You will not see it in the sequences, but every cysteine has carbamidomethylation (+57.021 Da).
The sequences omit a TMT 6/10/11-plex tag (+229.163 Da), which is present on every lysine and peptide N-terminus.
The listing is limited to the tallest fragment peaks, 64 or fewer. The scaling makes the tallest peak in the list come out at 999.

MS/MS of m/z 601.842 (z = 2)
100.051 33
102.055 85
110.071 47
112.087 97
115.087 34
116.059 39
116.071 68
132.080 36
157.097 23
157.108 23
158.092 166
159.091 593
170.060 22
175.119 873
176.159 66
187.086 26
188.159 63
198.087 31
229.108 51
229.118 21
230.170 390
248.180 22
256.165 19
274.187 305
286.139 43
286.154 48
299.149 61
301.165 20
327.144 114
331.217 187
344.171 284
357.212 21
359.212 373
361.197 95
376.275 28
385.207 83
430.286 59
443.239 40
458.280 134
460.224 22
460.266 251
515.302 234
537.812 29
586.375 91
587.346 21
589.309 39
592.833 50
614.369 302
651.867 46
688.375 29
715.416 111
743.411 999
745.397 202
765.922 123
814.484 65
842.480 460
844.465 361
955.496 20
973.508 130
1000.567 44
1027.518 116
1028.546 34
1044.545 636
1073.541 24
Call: EVGVQ[Deamidated]VWR
Assignment confidence: confident, 99%
PTMs: deamidation on Q5 | Calculated mass: 1201.6658 Da | Bonds covered: 7 of 7 | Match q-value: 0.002 | Stretches of unproven order: none
What each peak is:
100.051 33 n/a
102.055 85 imm(E)
110.071 47 n/a
112.087 97 imm(R-17)
115.087 34 n/a
116.059 39 n/a
116.071 68 n/a
132.080 36 n/a
157.097 23 int(VG)
157.108 23 y(1)-18
158.092 166 y(1)-17
159.091 593 imm(W)
170.060 22 n/a
175.119 873 y(1)
176.159 66 n/a
187.086 26 n/a
188.159 63 n/a
198.087 31 n/a
229.108 51 n/a
229.118 21 int(VQ[Deamidated])
230.170 390 cleaved tag
248.180 22 n/a
256.165 19 int(VGV)
274.187 305 n/a
286.139 43 int(GVQ[Deamidated])
286.154 48 int(VW)
299.149 61 n/a
301.165 20 n/a
327.144 114 n/a
331.217 187 a(1)
344.171 284 y(2)-17
357.212 21 n/a
359.212 373 b(1)
361.197 95 y(2)
376.275 28 n/a
385.207 83 int(VGVQ[Deamidated])
430.286 59 a(2)
443.239 40 y(3)-17
458.280 134 b(2)
460.224 22 n/a
460.266 251 y(3)
515.302 234 b(3)
537.812 29 n/a
586.375 91 a(4)
587.346 21 n/a
589.309 39 y(4)
592.833 50 prec-18^2
614.369 302 b(4)
651.867 46 n/a
688.375 29 y(5)
715.416 111 a(5)
743.411 999 b(5)
745.397 202 y(6)
765.922 123 n/a
814.484 65 a(6)
842.480 460 b(6)
844.465 361 y(7)
955.496 20 n/a
973.508 130 n/a
1000.567 44 n/a
1027.518 116 n/a
1028.546 34 n/a
1044.545 636 n/a
1073.541 24 n/a

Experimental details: The biological material was derived from Nematostella vectensis. Experimental condition: material: decellularized mesoglea (extracellular matrix). The peptides come from proteins digested with trypsin. The peptides were measured on Q Exactive.